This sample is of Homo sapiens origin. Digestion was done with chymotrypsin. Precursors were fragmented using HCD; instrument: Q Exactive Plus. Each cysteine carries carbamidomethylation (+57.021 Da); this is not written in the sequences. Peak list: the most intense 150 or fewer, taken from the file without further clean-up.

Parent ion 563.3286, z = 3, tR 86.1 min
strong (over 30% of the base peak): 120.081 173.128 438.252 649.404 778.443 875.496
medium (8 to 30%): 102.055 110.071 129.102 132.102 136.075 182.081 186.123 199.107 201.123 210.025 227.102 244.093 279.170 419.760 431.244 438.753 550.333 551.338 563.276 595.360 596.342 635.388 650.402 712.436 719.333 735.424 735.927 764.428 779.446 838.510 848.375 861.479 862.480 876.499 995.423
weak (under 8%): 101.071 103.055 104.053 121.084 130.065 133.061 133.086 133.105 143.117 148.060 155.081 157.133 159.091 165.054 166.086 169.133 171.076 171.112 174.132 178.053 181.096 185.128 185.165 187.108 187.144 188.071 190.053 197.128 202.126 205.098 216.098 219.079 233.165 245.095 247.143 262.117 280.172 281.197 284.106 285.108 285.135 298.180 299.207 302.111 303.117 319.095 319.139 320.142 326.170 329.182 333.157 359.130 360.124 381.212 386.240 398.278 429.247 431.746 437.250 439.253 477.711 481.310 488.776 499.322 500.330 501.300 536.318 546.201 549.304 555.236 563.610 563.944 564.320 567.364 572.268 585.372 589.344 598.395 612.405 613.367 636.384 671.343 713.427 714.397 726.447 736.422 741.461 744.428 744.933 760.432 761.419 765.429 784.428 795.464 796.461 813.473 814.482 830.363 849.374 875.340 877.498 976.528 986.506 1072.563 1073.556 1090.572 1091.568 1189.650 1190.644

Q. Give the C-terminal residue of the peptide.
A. Tyrosine (Y).

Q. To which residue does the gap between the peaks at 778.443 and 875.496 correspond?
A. Spacing 97.053 -> proline (P), residue mass 97.053.

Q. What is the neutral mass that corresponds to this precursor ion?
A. 1686.964 Da; that is (m/z − 1.00728) times 3.

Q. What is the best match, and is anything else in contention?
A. SLGKIVNTPEVIRVY
Confidence: 99%
Other candidates: none found

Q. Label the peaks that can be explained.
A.
mz,ion
182.081,y1+
437.250,y3+
550.333,y4+
649.404,y5+
778.443,y6+
875.496,y7+
438.252,y7++
488.776,y8++
1189.650,y10+
744.428,y13++
201.123,b2+
386.240,b4+
499.322,b5+
598.395,b6+
712.436,b7+
813.473,b8+
760.432,y6-H2O+
761.419,y6-NH3+
381.212,y6-NH3++
429.247,y7-H2O++
735.424,y13-H2O++
481.310,b5-H2O+
795.464,b8-H2O+
173.128,a2+
143.117,int LG-CO
171.112,int LG
181.096,int TP-H2O
186.123,int GK
199.107,int TP
216.098,int NT
227.102,int PE
299.207,int LGK
326.170,int PEV
398.278,int GKIV
439.253,int PEVI
102.055,immonium E
136.075,immonium Y
174.132,a2+ M+1
202.126,b2+ M+1
438.753,y7++ M+1
500.330,b5+ M+1
551.338,y4+ M+1
650.402,y5+ M+1
735.927,y13-H2O++ M+1
744.933,y13++ M+1
779.446,y6+ M+1
796.461,b8-H2O+ M+1
814.482,b8+ M+1
876.499,y7+ M+1
877.498,y7+ M+2
1190.644,y10+ M+1

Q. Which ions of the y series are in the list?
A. y1, y3, y4, y5, y6, y7, y8, y10 and y13.